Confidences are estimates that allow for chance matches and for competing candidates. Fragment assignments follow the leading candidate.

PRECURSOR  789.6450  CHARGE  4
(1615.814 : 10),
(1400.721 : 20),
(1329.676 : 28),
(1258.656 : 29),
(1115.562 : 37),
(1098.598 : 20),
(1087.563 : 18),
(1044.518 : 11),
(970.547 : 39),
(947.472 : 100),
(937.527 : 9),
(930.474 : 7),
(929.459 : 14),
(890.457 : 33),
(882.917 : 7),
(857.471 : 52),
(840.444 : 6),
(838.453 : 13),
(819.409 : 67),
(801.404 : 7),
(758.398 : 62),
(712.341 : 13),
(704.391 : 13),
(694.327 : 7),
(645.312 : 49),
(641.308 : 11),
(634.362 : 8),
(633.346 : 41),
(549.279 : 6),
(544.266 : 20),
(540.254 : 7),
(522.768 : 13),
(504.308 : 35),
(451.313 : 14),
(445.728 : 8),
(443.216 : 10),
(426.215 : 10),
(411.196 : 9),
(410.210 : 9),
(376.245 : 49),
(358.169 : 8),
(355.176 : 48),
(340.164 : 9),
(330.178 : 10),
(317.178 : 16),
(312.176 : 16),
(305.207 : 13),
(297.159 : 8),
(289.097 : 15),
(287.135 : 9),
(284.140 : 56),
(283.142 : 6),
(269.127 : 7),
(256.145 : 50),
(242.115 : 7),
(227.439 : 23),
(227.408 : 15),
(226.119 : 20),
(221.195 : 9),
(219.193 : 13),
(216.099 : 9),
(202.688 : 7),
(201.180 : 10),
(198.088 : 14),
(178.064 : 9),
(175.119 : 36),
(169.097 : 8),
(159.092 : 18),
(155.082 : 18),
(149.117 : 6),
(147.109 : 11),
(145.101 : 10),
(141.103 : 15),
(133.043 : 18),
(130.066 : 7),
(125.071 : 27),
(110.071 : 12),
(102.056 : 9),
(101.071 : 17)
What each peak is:
175.119  y1+
312.176  y2+
443.216  y3+
544.266  y4+
645.312  y5+
758.398  y6+
857.471  y7+
970.547  y8+
1098.598  y9+
1258.656  y10+
1329.676  y11+
1400.721  y12+
1615.814  y15+
376.245  b1+
504.308  b2+
633.346  b3+
704.391  b4+
819.409  b5+
890.457  b6+
947.472  b7+
1044.518  b8+
1115.562  b9+
840.444  y7-NH3+
801.404  b5-H2O+
929.459  b7-H2O+
1087.563  a9+
141.103  int PA-CO
155.082  int GP
169.097  int PA
198.088  int AGS-H2O
216.099  int AGS
226.119  int AGP
256.145  int PW-CO
284.140  int PW
287.135  int AAGS
289.097  int C(+57.02)Q
355.176  int APW
426.215  int APWA
101.071  immonium Q
102.056  immonium E
110.071  immonium H
133.043  immonium C(cam)
159.092  immonium W
Candidates:
- (+304.21)-AQEADAGPAPWAAGSAAAC(+57.02)QLVLTTMHR	0.99
Formula: C128[13C]7H215N40[15N]O42S2
Monoisotopic mass: 3154.5595 Da
Observed mass: 3154.551 Da

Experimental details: The sample comes from Capra hircus. Experimental condition: strain: Anhui white goat; material: ovary; itraq mix: prepubertal and pubertal ovaries. Protein digestion was performed with trypsin. What were the spectra measured on? Q Exactive HF.